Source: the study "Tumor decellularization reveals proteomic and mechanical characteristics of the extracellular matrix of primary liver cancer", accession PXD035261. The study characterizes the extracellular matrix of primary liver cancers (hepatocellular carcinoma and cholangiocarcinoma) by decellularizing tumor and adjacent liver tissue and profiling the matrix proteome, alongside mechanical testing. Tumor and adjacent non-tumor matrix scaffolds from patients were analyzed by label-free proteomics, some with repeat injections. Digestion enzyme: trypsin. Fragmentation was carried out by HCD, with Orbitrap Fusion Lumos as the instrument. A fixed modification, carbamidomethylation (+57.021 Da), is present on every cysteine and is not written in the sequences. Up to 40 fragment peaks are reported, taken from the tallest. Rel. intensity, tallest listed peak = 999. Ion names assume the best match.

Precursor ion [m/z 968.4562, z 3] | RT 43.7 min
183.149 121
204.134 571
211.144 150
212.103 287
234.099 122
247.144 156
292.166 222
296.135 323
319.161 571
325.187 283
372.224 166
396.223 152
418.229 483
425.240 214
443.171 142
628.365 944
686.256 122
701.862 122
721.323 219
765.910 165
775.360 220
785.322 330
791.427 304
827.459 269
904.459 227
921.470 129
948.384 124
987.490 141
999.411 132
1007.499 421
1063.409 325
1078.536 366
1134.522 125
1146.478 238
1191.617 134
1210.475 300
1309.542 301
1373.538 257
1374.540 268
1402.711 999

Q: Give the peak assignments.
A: y2 (204.134); y3 (319.161); y4 (418.229); y6 (628.365); y7 (791.427); y7(2+) (396.223); y9 (1007.499); y10 (1078.536); y11 (1191.617); y13 (1402.711); y13(2+) (701.862); y14(2+) (765.910); b3 (296.135); b4 (443.171); b6 (686.256); b7 (785.322); b8 (948.384); b9 (1063.409); b10 (1210.475); b11 (1373.538); b7-CH4SO (721.323); b9-CH4SO (999.411); b10-CH4SO (1146.478); b11-CH4SO (1309.542); int PI-CO (183.149); int PI (211.144); int PN (212.103); int YK (292.166); int PNL (325.187); int PIVD (425.240); b11+i (1374.540)

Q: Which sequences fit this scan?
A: GTHM[Oxidation]ENVYDFYKPNLASEYPIVDGK, 99%

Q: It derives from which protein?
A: Hydroxymethylglutaryl-CoA synthase, mitochondrial (HMGCS2, P54868), residues 232 to 256.